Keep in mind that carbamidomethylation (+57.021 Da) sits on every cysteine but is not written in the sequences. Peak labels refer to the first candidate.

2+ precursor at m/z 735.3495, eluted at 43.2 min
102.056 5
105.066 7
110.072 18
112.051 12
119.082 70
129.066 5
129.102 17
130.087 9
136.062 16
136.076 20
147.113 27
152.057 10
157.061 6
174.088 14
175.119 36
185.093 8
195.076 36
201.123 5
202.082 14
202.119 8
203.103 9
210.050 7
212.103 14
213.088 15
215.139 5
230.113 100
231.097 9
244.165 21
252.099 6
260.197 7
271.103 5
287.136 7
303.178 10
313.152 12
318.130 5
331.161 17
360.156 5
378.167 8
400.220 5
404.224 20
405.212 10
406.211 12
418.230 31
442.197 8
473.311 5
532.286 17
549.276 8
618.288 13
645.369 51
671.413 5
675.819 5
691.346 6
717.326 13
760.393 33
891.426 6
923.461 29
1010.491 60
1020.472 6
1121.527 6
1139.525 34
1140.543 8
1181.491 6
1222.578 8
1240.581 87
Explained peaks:
175.12: y1 +R
303.18: y2 +Q
404.22: y3 +T
532.29: y4 +Q
645.37: y5 +L
760.39: y6 +D
923.46: y7 +Y
1010.49: y8 +S
1139.53: y9 +E
1240.58: y10 +T
230.11: b2 +TQ
331.16: b3 +T
1121.53: y9-H2O
1222.58: y10-H2O
675.82: y11-H2O++
212.10: b2-H2O
213.09: b2-NH3
313.15: b3-H2O
442.20: b4-H2O
202.12: a2
203.10: internal TE-CO
231.10: internal TE
318.13: internal TES
102.06: imm. E
136.08: imm. Y
Call: TQTESYDLQTQR (99%)
PTMs: none; Formula: C60H96N18O25; Calculated monoisotopic mass: 1468.6794 Da; Precursor error: +3.4 ppm; Cleavages seen: 10 of 11; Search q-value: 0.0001; Residues the ladder does not order: T1-Q2

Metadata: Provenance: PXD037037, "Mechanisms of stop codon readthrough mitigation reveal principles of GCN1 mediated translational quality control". Species in the dataset: Caenorhabditis elegans and Homo sapiens. Peptides were produced with trypsin as the protease. Fragmentation was carried out by HCD, with Q Exactive HF as the instrument.